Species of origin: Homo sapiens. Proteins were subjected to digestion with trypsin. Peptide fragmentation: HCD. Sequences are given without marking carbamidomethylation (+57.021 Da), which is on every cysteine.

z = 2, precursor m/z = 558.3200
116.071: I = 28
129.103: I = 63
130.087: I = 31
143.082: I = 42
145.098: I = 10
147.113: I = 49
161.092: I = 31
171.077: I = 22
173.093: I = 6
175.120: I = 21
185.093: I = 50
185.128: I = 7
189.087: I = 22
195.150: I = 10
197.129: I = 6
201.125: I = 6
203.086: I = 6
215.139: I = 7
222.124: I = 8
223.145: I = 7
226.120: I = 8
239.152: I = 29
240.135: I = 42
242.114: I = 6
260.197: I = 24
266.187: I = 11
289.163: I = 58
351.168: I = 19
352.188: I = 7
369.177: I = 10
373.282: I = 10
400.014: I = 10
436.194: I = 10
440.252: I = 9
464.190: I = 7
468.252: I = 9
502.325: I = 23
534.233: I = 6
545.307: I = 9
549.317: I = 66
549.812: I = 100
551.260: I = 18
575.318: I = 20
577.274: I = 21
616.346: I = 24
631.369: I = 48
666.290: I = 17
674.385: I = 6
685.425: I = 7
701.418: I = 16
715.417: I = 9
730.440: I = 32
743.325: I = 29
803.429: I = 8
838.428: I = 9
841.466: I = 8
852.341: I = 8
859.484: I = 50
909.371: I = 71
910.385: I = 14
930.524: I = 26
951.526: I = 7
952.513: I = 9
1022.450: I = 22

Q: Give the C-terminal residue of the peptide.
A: The residue is lysine (K).

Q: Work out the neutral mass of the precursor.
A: It comes to 1114.625 Da, via (m/z − 1.00728) × 2.

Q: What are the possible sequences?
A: QKEVEQ[+0.9840]LIK (99%)

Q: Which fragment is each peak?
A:
mz,ion
549.812,prec-NH3++
549.317,prec-H2O++
129.103,y1-H2O
859.484,y7
147.113,y1
631.369,y5
240.135,b2-NH3
730.440,y6
130.087,y1-NH3
239.152,b2-H2O
260.197,y2
502.325,y4
373.282,y3
369.177,b3-NH3
838.428,b7-H2O
841.466,y7-H2O
951.526,b8-H2O

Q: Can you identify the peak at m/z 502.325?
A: The identity of the m/z 502.325 peak is y4: the last 4 residues (QLIK), charge 1+.

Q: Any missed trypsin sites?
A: After K2; 1 in total.

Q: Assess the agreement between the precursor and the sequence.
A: From the calculated m/z, 558.3190, an error of +1.8 ppm follows.